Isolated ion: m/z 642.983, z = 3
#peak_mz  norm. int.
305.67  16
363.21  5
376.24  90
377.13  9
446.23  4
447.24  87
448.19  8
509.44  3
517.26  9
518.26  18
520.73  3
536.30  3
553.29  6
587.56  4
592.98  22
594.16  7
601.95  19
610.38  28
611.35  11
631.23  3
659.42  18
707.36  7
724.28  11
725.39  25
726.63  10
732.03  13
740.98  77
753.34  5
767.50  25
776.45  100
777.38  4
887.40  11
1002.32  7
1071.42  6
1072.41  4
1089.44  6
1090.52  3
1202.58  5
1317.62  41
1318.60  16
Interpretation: TTGFGM(ox)IYDSLDYAK(tmt)
Confidence: 0.99
PTMs: oxidation on M6 and a TMT 6/10/11-plex tag on K15
Elemental formula: C84[13C]4H132N17[15N]O28S
Calculated mass: 1925.9284 Da
Share of listed intensity explained: 88%
Cleavages seen: 8 of 14
From protein: Small ribosomal subunit protein eS24 (RPS24, P62847)
Protein positions: 69-83
Precursor neutral mass: 1925.927 Da
Order not shown by the fragments: T1-I7
Ions assigned: y1 376.24, y2 447.24, y3 610.38, y3(2+) 305.67, y4 725.39, y7(2+) 520.73, b7 724.28, b8 887.40, b9 1002.32, b10 1089.44, b11 1202.58, b11(2+) 601.95, b12 1317.62, b13(2+) 740.98, b14(2+) 776.45, y4-18 707.36, b5-18 446.23, b10-18 1071.42, b10-18(2+) 536.30, b11-18(2+) 592.98, b13-18(2+) 732.03, b14-18(2+) 767.50, y1 iso1 377.13, y2 iso1 448.19, y3 iso1 611.35, b10-18 iso1 1072.41, b10 iso1 1090.52, b12 iso1 1318.60

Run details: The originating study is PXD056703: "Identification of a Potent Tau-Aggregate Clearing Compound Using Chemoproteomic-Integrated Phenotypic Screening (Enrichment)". The sample derives from Homo sapiens. Sample details: strain: SH-SY5Y; material: cell lysate; extract: streptavidin enrichment of probe-labelled proteins. Protein cleavage by trypsin. The spectra come from Orbitrap Fusion Lumos, and fragmentation was by CID. Expect fragment mass errors of up to 0.5 m/z.